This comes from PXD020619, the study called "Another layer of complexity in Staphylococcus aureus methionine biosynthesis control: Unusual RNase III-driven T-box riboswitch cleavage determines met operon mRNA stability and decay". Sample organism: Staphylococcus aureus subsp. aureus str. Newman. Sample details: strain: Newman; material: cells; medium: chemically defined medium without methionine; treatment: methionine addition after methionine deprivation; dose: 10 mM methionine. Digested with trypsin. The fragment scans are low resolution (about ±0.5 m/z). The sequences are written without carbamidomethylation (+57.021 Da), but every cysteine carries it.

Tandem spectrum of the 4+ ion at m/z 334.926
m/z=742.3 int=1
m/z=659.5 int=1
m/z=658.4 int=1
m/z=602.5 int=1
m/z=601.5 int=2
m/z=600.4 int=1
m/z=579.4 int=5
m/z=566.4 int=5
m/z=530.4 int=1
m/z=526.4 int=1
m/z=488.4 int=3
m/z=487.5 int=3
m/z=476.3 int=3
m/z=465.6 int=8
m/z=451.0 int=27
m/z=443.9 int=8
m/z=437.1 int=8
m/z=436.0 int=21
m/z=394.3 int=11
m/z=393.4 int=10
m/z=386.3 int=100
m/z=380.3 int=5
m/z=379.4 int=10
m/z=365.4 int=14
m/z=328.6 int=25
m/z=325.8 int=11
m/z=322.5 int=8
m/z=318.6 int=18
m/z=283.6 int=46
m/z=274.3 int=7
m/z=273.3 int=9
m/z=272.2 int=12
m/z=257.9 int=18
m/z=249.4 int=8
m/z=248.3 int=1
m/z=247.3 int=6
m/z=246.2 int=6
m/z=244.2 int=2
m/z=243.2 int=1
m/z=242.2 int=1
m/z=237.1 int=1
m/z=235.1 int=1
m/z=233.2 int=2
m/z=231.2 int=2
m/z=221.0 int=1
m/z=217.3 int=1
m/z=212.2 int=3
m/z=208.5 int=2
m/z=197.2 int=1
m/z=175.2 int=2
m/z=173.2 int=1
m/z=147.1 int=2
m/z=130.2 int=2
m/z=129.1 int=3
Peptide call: VHDVDPEELRK (0.98)
Formula: C57H93N17O20
Calculated mass: 1335.6783 Da
Bond coverage: 2 of 10
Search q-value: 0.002
Organism: Staphylococcus aureus
Neutral mass: 1335.675 Da
Order not shown by the fragments: V1-V4, P6-K11
Ion assignments: 386.3 -> y6^2+ | 283.6 -> b5^2+ | 451.0 -> b4 | 257.9 -> y6^3+ | 443.9 -> y7^2+ | 566.4 -> b5 | 129.1 -> y1-H2O